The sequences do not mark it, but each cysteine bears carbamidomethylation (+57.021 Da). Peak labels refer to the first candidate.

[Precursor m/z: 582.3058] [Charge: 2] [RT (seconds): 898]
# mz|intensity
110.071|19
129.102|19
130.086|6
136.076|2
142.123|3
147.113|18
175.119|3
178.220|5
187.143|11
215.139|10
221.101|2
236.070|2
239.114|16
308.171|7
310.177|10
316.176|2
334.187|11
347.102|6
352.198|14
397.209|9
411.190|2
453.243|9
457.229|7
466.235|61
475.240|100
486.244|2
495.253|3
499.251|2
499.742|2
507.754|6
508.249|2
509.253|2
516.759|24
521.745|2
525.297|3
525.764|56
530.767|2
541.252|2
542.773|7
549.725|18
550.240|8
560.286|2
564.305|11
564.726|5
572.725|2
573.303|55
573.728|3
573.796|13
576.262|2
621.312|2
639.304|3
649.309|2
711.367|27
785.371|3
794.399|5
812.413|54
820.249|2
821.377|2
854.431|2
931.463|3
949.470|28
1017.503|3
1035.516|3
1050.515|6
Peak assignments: [(110.071, "Imm-H"), (129.102, "y1-H2O"), (130.086, "y1-NH3"), (136.076, "Imm-Y"), (147.113, "y1"), (187.143, "a2"), (215.139, "b2"), (221.101, "internal-TH-H2O"), (239.114, "internal-TH"), (310.177, "y2"), (334.187, "b3-H2O"), (352.198, "b3"), (397.209, "y3"), (453.243, "b4"), (466.235, "y8-H2O++"), (475.240, "y8++"), (509.253, "b9++"), (516.759, "y9-H2O++"), (525.297, "y4"), (525.764, "y9++"), (573.303, "precursor-H2O++"), (573.796, "precursor-NH3++"), (639.304, "b6"), (711.367, "y6"), (794.399, "y7-H2O"), (812.413, "y7"), (854.431, "b8"), (931.463, "y8-H2O"), (949.470, "y8"), (1017.503, "b9"), (1050.515, "y9")]
Proposed peptides:
  ITHTGEKSYK	99%
PTMs: none
Molecular formula: C51H82N14O17
Precursor mass error: -1.0 ppm
Intensity explained: 82%
Cleavages seen: 8 of 9
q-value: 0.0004
Neutral mass: 1162.597 Da
Order not fixed by the main ion series: G5-E6

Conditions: The sample: run type: standard; material: synthetic tryptic peptide pool. Spectra were acquired by HCD fragmentation; the instrument was Orbitrap Fusion ETD. These are synthetic peptides, not a digest.